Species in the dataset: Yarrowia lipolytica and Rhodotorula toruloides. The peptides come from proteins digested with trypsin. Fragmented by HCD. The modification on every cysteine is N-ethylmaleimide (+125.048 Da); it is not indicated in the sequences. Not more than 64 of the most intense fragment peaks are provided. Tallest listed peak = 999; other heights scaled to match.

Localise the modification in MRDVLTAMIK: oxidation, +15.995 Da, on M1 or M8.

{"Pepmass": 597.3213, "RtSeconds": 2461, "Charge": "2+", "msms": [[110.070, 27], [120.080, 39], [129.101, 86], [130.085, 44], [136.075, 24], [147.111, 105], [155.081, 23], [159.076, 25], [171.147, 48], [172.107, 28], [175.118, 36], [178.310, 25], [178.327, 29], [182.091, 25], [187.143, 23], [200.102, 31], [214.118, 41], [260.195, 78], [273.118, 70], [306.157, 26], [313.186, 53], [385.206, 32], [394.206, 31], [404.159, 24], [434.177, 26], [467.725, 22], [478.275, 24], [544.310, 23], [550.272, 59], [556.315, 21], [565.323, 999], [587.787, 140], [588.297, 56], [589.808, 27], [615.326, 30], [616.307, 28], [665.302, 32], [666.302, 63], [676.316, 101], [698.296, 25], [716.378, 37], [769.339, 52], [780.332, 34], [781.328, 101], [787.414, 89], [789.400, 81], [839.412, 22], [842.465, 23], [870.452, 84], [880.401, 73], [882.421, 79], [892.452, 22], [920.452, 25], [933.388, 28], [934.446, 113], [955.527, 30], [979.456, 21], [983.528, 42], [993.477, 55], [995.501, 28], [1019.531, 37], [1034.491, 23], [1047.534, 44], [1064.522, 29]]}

The modification lies on M8, hence MRDVLTAM(+15.99)IK. There is a fit between b7++ at 394.206, b6 at 716.378 and b7 at 787.414 and M8, and none between b7++ at 394.206, b6 at 716.378 and b7 at 787.414 and M1.

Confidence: 0.99
Fragment assignments:
129.10	y1-H2O
130.09	y1-NH3
147.11	y1
260.20	y2
385.21	b7-H2O++
394.21	b7++
467.73	b8++
478.28	y4
565.32	precursor-CH4SO++
615.33	b5
716.38	b6
787.41	b7
870.45	b8-CH4SO
934.45	b8
983.53	b9-CH4SO
1019.53	a9
1047.53	b9